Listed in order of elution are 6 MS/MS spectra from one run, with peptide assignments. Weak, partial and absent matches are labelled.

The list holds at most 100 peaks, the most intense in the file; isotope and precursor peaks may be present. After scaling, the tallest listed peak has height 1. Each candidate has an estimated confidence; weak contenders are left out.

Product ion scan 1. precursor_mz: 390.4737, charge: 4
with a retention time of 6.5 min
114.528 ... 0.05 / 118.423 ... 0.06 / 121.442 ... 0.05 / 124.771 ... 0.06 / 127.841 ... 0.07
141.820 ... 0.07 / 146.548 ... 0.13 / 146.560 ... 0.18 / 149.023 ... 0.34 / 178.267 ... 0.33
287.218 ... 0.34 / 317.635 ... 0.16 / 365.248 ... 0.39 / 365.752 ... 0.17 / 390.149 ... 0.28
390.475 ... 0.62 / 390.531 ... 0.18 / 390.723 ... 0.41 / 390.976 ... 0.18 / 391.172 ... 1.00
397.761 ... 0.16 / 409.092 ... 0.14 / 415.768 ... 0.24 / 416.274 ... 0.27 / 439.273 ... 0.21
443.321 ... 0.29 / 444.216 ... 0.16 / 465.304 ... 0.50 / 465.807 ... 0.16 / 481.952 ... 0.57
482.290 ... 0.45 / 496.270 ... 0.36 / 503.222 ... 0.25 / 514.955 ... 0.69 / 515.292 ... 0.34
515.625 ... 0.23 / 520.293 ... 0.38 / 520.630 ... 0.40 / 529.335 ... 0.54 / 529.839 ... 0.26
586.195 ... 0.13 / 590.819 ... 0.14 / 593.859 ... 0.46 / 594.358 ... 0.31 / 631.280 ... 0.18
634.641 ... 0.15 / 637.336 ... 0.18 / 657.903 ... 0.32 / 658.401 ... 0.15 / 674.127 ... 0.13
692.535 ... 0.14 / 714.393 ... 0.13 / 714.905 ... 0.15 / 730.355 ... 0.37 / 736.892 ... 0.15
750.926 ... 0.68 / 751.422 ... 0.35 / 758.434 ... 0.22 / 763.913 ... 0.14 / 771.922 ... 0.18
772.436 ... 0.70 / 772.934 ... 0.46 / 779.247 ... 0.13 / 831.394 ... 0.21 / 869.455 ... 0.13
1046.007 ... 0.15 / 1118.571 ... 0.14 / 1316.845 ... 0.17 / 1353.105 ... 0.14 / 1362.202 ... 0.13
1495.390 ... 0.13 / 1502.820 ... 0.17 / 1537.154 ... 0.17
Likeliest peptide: RLRGTKTVQEKEN (98%)
Order not shown by the fragments: R1-L2, G4-K6
Peak assignments:
- 287.218: c2
- 365.248: c6++
- 365.752: c6++ 13C
- 390.475: precursor++++
- 390.723: precursor++++ 13C
- 390.976: precursor++++ 13C2
- 415.768: c7++
- 443.321: c3
- 465.304: c8++
- 465.807: c8++ 13C
- 481.952: c12+++
- 482.290: c12+++ 13C
- 520.293: precursor+++
- 520.630: precursor+++ 13C
- 529.335: c9++
- 529.839: c9++ 13C
- 593.859: c10++
- 594.358: c10++ 13C
- 631.280: z5
- 637.336: z11++
- 657.903: c11++
- 658.401: c11++ 13C
- 730.355: z6
- 831.394: z7
- 1118.571: z10+H

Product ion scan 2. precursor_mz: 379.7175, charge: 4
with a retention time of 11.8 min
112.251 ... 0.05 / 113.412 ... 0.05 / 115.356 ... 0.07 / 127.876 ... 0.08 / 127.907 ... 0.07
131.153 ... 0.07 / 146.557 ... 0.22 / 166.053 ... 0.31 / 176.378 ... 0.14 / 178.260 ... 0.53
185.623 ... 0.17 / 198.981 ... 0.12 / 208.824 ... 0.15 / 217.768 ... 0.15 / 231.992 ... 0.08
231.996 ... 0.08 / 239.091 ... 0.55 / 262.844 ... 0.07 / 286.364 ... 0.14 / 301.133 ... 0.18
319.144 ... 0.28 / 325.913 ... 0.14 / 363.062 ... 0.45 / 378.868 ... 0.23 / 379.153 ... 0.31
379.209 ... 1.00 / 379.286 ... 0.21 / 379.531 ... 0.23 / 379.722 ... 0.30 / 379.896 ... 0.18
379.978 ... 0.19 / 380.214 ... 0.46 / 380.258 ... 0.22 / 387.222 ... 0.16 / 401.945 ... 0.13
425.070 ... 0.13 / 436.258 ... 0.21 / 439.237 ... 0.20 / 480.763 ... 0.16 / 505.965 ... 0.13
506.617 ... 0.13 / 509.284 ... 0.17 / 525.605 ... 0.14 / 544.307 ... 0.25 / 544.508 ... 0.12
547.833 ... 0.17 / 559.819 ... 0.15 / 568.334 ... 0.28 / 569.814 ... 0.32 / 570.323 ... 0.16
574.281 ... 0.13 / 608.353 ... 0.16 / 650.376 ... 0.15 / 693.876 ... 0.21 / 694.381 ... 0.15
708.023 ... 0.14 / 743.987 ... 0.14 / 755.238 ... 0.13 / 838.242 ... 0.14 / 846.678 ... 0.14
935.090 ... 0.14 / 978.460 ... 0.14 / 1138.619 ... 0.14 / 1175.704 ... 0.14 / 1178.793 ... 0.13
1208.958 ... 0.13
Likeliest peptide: no confident match

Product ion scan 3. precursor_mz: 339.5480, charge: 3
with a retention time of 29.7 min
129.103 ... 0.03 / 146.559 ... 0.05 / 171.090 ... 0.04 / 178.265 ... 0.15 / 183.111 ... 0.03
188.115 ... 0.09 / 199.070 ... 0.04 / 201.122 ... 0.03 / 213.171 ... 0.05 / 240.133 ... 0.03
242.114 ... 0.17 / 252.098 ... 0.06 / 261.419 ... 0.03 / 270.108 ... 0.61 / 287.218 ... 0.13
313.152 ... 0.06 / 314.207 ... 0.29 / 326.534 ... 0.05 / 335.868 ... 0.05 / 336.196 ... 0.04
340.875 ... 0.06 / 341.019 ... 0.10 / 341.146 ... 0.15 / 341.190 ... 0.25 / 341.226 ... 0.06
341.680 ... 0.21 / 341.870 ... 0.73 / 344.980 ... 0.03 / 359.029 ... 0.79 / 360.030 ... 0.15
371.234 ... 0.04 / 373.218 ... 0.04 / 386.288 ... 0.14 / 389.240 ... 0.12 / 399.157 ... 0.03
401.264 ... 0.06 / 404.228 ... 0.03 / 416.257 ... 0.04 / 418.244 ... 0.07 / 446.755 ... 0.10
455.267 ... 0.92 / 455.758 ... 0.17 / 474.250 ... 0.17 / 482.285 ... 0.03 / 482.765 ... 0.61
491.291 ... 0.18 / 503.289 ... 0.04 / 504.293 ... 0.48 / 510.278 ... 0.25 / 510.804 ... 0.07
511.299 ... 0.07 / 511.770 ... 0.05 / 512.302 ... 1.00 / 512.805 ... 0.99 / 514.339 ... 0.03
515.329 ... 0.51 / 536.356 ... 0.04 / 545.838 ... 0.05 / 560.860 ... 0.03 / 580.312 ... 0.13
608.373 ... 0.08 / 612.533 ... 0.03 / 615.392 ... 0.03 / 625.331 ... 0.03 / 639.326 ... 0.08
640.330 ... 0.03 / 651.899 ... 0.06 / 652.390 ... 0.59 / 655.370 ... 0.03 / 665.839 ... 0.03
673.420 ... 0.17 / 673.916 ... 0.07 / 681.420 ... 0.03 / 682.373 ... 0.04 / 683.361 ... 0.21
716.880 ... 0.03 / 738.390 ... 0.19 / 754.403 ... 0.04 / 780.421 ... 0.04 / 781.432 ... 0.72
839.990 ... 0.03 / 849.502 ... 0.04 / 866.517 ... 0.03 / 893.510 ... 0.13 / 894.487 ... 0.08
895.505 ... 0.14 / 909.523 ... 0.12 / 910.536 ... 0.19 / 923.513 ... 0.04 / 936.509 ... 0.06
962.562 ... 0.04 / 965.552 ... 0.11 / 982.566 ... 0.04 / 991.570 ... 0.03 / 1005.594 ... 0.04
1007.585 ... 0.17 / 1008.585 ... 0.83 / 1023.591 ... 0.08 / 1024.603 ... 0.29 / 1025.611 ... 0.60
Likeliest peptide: unidentified

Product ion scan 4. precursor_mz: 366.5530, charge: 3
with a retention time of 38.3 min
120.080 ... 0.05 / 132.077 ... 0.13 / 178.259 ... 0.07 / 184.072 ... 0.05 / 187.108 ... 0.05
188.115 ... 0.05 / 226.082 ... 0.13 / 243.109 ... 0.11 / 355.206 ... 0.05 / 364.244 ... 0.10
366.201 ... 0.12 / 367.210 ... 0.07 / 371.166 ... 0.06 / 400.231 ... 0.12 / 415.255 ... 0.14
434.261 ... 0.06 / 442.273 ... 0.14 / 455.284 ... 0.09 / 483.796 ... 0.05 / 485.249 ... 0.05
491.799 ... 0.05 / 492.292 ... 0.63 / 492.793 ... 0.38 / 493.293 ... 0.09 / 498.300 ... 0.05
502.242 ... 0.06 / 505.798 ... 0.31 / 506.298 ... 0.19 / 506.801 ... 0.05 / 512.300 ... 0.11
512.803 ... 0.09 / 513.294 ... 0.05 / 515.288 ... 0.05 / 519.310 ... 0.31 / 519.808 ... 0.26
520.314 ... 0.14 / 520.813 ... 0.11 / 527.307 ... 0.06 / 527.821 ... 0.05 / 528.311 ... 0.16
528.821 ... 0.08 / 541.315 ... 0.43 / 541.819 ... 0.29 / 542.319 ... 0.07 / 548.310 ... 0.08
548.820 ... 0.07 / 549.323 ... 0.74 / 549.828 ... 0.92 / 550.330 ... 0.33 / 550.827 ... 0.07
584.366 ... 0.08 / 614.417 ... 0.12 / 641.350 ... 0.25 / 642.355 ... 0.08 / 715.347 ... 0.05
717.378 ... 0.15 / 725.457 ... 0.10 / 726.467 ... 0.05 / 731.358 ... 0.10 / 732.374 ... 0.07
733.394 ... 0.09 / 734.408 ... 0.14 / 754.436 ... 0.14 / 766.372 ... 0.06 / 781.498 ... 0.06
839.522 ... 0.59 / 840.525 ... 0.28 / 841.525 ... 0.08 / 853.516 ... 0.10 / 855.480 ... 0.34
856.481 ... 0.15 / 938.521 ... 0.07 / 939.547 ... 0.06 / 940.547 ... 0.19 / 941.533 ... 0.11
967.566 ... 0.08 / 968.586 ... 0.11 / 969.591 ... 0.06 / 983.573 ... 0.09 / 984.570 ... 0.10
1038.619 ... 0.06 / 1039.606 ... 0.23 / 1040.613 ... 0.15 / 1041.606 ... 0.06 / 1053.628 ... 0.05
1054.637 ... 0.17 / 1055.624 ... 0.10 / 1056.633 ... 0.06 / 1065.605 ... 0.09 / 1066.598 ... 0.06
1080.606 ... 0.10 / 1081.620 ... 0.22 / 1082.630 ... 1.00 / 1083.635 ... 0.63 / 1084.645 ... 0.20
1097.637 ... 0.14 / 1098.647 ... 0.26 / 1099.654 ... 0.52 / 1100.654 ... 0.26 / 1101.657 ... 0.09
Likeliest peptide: NQQPRLTKL (99%)
Order not shown by the fragments: none
Peak assignments:
- 132.077: c1
- 226.082: b2-NH3
- 243.109: b2
- 364.244: y6++
- 371.166: b3
- 483.796: y8-NH3++
- 485.249: c4
- 492.292: c8++
- 492.793: c8++ 13C
- 493.293: c8++ 13C2
- 549.323: precursor++
- 549.828: precursor++ 13C
- 550.330: precursor++ 13C2
- 550.827: precursor++ 13C3
- 614.417: z5
- 641.350: c5
- 642.355: c5 13C
- 754.436: c6
- 839.522: z7
- 840.525: z7+H
- 841.525: z7+H 13C
- 855.480: c7
- 856.481: c7 13C
- 967.566: z8
- 968.586: z8+H
- 969.591: z8+H 13C
- 983.573: c8
- 984.570: c8 13C
- 1097.637: precursor

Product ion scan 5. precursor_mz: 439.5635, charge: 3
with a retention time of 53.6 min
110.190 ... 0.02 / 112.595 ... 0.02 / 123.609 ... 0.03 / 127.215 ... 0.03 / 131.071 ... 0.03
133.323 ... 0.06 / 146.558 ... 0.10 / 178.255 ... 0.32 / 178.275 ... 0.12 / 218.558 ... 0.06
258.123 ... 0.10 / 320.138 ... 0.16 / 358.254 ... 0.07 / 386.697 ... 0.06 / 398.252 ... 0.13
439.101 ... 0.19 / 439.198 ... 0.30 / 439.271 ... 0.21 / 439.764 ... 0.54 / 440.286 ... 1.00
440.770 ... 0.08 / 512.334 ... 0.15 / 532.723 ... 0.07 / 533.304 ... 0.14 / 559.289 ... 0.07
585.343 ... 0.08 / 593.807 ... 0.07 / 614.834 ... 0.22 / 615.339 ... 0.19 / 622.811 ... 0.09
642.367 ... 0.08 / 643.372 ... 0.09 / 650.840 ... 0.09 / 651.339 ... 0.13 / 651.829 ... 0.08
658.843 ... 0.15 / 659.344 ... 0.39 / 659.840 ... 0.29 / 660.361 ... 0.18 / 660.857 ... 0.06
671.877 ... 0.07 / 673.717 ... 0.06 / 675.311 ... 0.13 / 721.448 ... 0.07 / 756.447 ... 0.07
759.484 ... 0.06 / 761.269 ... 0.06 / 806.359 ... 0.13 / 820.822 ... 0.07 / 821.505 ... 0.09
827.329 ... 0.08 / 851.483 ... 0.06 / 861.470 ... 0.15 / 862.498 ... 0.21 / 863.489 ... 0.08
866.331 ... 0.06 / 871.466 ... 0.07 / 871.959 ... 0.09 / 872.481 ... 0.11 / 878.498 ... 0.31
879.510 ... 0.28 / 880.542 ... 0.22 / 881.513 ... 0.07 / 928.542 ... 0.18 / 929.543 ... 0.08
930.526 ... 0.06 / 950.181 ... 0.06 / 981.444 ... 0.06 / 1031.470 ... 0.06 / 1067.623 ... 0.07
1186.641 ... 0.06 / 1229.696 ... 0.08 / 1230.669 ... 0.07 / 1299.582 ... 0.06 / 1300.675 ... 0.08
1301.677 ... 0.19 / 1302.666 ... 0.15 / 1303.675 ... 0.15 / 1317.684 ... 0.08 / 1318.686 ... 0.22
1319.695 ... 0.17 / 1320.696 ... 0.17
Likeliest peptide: RLAGPFPATHYS (99%)
Order not shown by the fragments: R1-L2, A8-T9
Peak assignments:
- 358.254: c3
- 398.252: b4
- 512.334: c5
- 533.304: c10++
- 614.834: c11++
- 615.339: c11++ 13C
- 658.843: precursor++
- 675.311: y6
- 756.447: c7
- 806.359: z7
- 928.542: c9
- 929.543: c9 13C
- 1031.470: z10

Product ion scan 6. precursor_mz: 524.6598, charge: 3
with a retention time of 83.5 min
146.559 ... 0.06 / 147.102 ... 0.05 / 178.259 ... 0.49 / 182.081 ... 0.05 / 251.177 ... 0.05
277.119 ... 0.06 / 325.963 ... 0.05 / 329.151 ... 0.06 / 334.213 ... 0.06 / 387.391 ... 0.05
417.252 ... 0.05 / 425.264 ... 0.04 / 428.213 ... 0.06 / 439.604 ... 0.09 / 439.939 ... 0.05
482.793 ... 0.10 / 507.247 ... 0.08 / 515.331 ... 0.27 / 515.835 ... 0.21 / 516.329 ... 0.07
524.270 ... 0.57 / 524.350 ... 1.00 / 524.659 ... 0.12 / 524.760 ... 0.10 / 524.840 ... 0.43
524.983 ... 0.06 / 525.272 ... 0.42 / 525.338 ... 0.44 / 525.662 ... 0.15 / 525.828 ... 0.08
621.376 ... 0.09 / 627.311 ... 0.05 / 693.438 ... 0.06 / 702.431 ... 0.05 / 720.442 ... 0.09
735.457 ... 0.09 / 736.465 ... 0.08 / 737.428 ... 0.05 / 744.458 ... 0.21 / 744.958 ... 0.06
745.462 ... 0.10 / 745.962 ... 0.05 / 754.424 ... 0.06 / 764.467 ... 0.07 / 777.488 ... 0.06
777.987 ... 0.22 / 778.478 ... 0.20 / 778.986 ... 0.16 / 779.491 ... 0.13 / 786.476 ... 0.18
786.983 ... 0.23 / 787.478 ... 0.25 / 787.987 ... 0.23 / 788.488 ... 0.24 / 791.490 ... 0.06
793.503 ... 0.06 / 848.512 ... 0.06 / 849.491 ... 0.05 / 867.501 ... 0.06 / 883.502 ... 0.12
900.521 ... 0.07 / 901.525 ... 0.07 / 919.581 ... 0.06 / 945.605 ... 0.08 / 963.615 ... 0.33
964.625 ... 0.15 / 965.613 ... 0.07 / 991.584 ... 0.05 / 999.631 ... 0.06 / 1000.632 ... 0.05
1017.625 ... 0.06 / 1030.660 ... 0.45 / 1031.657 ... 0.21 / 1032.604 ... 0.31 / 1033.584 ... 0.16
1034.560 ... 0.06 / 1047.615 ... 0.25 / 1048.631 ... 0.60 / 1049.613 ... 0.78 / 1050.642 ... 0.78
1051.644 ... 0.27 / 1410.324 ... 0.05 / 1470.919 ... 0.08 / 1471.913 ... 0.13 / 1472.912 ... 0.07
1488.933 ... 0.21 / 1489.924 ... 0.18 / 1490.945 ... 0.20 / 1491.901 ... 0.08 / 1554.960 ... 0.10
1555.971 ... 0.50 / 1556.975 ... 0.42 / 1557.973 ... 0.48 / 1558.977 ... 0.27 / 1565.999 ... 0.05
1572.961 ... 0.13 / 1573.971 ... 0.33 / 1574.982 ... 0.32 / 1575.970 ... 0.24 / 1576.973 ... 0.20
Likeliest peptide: unknown

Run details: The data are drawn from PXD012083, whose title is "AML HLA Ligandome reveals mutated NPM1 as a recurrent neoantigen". This sample is of Homo sapiens origin. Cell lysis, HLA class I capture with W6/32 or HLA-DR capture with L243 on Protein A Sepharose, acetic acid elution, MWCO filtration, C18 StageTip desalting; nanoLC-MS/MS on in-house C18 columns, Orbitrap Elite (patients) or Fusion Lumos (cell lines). Experimental condition: clinical group: acute myeloid leukemia; extract: HLA-bound peptides (immunoprecipitation). No protease was used to prepare these peptides. Fragmentation technique: EThcD.